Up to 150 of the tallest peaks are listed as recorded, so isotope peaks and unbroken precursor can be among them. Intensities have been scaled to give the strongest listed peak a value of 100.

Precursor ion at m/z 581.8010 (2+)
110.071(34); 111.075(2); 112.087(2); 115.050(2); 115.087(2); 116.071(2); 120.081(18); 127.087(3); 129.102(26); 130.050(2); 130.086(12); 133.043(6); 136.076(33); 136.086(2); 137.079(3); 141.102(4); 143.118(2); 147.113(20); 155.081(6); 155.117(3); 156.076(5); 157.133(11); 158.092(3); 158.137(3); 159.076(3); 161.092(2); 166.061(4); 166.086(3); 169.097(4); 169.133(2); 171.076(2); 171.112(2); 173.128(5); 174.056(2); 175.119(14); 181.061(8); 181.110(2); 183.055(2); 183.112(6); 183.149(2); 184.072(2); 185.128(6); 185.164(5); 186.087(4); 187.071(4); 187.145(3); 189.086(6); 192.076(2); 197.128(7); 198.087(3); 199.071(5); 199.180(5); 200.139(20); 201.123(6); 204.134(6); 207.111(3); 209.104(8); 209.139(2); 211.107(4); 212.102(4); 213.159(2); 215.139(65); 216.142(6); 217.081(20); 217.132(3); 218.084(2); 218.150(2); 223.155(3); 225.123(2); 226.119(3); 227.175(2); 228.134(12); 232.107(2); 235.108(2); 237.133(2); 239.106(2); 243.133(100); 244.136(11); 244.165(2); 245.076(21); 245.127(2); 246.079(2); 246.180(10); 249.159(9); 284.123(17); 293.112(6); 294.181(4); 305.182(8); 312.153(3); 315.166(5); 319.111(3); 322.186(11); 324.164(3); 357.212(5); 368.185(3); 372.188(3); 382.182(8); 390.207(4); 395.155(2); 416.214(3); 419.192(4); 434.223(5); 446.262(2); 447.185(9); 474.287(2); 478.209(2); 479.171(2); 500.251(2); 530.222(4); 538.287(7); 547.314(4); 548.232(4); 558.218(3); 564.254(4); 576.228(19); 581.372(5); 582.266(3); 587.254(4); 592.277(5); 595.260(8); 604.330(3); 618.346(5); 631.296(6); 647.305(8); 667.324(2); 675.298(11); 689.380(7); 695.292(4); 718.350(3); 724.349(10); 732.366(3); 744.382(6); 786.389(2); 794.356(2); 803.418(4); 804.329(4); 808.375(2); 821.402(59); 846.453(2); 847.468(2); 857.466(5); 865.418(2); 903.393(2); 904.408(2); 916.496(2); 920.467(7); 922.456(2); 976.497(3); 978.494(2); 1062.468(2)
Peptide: LEVPGEYEVK
Conf.: 98%
Mods: none; Calculated monoisotopic mass: 1161.5918 Da; Precursor error: -3.7 ppm; Share of listed intensity explained: 42%; Bond coverage: 7 of 9; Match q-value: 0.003; Protein: Coatomer subunit gamma (LOC118280356, A0A2H1WIN6); Residues: 675-684; Organism: Spodoptera frugiperda; Measured neutral mass: 1161.587 Da; Order taken from the database: L1-E2, Y7-E8
Assignments: 129.102 [y1-H2O], 130.086 [y1-NH3], 136.076 [immonium Y], 137.079 [immonium Y iso1], 147.113 [y1], 215.139 [a2], 216.142 [a2 iso1], 225.123 [b2-H2O], 243.133 [b2], 244.136 [b2 iso1], 246.180 [y2], 284.123 [internal-PGE], 357.212 [y3-H2O], 447.185 [internal-PGEY], 538.287 [y4], 576.228 [internal-PGEYE], 667.324 [y5], 675.298 [internal-PGEYEV], 724.349 [y6], 821.402 [y7], 920.467 [y8]

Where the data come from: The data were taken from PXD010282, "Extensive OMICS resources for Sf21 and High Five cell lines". The study's record names Spodoptera frugiperda and Trichoplusia ni. Recorded for this sample: strain: Sf21; material: cells; extract: tryptic peptides, high pH reversed-phase prefractionated; method: MaxQuant Andromeda peak list, HCD FTMS. Protease used: trypsin. The peak lists were processed by MaxQuant, which moves fragments of known charge to their 1+ m/z.